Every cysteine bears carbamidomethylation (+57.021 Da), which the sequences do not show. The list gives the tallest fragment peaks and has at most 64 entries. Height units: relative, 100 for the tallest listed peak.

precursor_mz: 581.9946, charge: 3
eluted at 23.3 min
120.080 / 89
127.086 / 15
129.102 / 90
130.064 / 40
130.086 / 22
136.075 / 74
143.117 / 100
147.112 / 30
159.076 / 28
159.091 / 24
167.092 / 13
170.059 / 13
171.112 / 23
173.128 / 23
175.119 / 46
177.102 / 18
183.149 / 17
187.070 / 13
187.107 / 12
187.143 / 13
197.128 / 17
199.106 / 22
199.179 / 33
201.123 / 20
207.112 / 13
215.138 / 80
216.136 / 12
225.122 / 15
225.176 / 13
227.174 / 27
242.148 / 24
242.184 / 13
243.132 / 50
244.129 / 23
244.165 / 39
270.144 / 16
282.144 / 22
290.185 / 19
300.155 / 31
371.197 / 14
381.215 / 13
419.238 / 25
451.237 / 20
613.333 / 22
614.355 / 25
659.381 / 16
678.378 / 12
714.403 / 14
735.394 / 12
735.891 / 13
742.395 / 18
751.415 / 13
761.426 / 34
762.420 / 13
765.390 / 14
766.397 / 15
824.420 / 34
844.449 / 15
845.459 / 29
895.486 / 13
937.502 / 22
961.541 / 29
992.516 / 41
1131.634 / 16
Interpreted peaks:
- F immonium, 120.080
- y1-H2O, 129.102
- y1-NH3, 130.086
- y1, 147.112
- a2, 215.138
- b2-H2O, 225.122
- y4-NH3^2+, 242.148
- b2, 243.132
- y2, 244.165
- int EGI-H2O, 282.144
- int EGI, 300.155
- y6^2+, 381.215
- y5, 614.355
- b13-NH3^2+, 742.395
- y13^2+, 751.415
- y6, 761.426
- b7-NH3, 766.397
- y8, 961.541
- y10, 1131.634
Peptide call: LELQEGISIFNQKPK
Assignment confidence: 0.99
Calculated monoisotopic mass: 1742.9567 Da
Error: +3.0 ppm
Intensity explained: 39%
Cleavages seen: 7 of 14
Neutral mass: 1742.962 Da
Residues whose order the peaks leave open: L1-E2, L3-E5, G6-I7, S8-I9, N11-K13

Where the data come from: The sample material stems from Arabidopsis thaliana. Recorded for this sample: material: anthers; time: flower stage 12-15; extract: immunoprecipitate. The proteins had been digested by trypsin. Mass spectrometer LTQ, fragmentation HCD.